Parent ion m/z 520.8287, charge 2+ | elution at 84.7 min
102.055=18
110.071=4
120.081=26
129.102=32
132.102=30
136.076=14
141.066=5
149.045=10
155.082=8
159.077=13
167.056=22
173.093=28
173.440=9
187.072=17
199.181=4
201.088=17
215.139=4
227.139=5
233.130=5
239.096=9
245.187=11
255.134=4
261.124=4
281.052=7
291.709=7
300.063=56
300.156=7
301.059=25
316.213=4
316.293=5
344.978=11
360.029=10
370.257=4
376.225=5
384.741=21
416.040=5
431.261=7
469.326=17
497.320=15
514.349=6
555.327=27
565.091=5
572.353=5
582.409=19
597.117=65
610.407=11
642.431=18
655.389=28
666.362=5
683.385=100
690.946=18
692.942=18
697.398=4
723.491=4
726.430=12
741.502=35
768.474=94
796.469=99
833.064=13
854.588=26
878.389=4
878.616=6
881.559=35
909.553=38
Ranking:
1. GEIVRQILI | 99%
Mods: none
Chemical formula: C47H85N13O13
Calculated mass: 1039.6390 Da
Error: +3.7 ppm
Matched intensity: 52%
Cleavages seen: 7 of 8
Protein: Hexokinase HKDC1 (HKDC1, Q2TB90)
Residues: 750-758
Observed mass: 1039.643 Da
Residues the ladder does not order: G1-E2
Annotated peaks:
mz,ion
132.102,y1
245.187,y2
642.431,y5
741.502,y6
854.588,y7
187.072,b2
300.156,b3
555.327,b5
683.385,b6
796.469,b7
909.553,b8
666.362,b6-17
159.077,a2
655.389,a6
768.474,a7
881.559,a8
497.320,IVRQ internal
102.055,immonium E

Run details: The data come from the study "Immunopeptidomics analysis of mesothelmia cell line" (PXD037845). The sample is from Homo sapiens. Enzyme field: none; sample not digested. The peptides were measured on Orbitrap Fusion.